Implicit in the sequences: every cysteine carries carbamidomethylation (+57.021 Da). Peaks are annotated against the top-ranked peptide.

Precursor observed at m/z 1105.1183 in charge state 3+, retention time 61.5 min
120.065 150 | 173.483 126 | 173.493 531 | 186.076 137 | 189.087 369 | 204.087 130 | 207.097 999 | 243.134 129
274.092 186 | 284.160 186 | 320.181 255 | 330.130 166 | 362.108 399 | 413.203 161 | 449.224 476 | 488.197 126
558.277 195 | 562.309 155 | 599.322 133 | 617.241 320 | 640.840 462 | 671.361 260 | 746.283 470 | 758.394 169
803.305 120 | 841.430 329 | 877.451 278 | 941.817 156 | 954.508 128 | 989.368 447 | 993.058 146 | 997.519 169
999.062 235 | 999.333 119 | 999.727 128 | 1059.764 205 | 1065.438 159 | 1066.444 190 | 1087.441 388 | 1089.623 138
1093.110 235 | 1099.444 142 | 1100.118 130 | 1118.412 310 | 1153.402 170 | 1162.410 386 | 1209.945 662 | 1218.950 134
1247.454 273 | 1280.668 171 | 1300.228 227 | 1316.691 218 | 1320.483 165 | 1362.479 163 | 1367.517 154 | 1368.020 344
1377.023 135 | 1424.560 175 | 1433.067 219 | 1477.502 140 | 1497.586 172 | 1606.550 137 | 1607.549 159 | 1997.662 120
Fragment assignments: y1 120.065; y2-H2O 189.087; y2 207.097; y3 320.181; b3 330.130; y4 449.224; b5 488.197; y5 562.309; b6 617.241; b7 746.283; b8 803.305; y8 877.451; b10 989.368; parent-NH3 3+ 1099.444; b11 1118.412; b12 1247.454; y12 1316.691; b13 1362.479; b14 1477.502; b15 1606.550; b15 isotope 1607.549; b18 1997.662
Rank 1: EAEGTEEGGEEEDDEEM[Oxidation]DPQTIDSLIELST
How sure: secure, 99%
Modified residues: oxidation on M17 | Calculated mass: 3312.3359 Da | Matched intensity: 39% | From protein: Neurosecretory protein VGF (VGF, O15240) | Position in protein: 431-460 | Specificity: one end was not made by the enzyme | Order not fixed by the main ion series: E1-E3, G4-T5, G9-E10, E16-D18, P19-I22, D23-L25

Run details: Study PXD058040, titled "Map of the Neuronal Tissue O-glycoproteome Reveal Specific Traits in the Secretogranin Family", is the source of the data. The analysed material came from Homo sapiens. Experimental condition: strain: SH-SY5Y; material: conditioned culture medium (secretome); genotype: wild type; medium: serum-free RPMI. The enzyme used for digestion was trypsin. Mass spectrometer Orbitrap Fusion, fragmentation HCD.